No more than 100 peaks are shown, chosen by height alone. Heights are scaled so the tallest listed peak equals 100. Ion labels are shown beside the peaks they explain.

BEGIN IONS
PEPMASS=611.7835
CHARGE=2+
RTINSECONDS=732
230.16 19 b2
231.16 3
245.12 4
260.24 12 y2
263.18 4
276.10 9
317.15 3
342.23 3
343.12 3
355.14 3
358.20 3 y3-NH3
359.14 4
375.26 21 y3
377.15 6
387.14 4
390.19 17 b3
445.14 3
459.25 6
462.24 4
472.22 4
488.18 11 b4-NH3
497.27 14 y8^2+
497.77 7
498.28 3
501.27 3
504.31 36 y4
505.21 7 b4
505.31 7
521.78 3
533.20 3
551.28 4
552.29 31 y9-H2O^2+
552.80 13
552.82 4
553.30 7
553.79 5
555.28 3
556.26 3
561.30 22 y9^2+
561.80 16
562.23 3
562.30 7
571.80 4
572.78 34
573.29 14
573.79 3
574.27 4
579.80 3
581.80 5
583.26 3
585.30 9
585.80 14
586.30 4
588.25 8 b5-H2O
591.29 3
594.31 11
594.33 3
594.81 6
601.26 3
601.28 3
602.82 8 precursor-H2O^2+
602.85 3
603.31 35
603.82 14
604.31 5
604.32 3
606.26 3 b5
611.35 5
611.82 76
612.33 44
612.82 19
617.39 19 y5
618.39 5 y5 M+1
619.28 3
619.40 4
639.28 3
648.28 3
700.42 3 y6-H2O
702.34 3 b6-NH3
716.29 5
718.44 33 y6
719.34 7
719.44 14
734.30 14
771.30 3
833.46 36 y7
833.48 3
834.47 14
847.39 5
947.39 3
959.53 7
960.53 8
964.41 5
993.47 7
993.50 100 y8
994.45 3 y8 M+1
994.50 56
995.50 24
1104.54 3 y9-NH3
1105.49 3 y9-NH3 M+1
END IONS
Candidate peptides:
* TQC[Carbamidomethyl]DTLEDLK (near certain, 99%)
Modified residues: carbamidomethylation on C3; Calculated monoisotopic mass: 1221.5547 Da; Bond coverage: 8 of 9; Taxon: Saccharomyces cerevisiae; Precursor neutral mass: 1221.552 Da; Residues whose order the peaks leave open: L9-K10

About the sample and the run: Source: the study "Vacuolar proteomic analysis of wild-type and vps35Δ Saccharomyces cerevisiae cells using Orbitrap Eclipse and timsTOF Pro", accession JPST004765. The material is from Saccharomyces cerevisiae. The sample: strain: BY4741; material: isolated vacuoles; genotype: wild type; time: stationary phase. The protease used was trypsin. Expect fragment mass errors of up to 0.5 m/z.